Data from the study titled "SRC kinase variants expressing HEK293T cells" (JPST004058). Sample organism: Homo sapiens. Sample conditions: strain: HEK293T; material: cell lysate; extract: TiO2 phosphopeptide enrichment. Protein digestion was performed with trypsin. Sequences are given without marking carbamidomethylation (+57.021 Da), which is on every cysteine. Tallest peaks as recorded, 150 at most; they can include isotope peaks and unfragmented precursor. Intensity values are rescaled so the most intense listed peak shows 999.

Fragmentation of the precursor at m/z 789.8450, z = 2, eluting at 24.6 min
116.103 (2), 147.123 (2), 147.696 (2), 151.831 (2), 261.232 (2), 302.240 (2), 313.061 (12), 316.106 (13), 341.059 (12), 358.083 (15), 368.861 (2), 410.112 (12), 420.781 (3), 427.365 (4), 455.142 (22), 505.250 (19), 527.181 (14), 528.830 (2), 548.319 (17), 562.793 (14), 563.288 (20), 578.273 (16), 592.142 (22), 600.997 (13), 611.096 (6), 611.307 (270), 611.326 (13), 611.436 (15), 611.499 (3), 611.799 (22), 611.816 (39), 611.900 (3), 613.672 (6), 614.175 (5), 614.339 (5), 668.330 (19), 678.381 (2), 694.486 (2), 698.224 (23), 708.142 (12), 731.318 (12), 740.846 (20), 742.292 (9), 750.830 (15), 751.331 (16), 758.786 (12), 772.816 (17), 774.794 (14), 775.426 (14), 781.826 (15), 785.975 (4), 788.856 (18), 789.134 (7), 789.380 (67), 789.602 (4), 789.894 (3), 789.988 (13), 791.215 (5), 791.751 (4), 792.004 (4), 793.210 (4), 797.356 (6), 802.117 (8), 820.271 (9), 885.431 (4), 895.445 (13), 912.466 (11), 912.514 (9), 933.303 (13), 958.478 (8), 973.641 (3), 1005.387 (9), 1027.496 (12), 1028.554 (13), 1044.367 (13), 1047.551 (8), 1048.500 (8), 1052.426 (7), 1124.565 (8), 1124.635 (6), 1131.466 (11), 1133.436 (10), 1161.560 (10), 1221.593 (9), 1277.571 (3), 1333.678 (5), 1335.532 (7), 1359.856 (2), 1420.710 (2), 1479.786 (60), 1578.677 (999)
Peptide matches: {"Y(ph)NPPDHEVVAMAR": "99%"}
PTMs: phosphorylation on Y1 | Molecular formula: C65H100N19O23PS | Calculated monoisotopic mass: 1577.6698 Da | Cleavages seen: 8 of 12 | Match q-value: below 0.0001 | Precursor neutral mass: 1577.675 Da
Peak labels: 1578.68 -> prec | 611.31 -> y11++ | 455.14 -> b3 | 740.85 -> prec-H3PO4++ | 505.25 -> y9-H2O++ | 668.33 -> y12++ | 358.08 -> b2 | 775.43 -> y7 | 933.30 -> b7 | 895.45 -> y8-NH3 | 1027.50 -> y9 | 341.06 -> b2-NH3 | 1131.47 -> b9 | 912.47 -> y8 | 1221.59 -> y11 | 1124.57 -> y10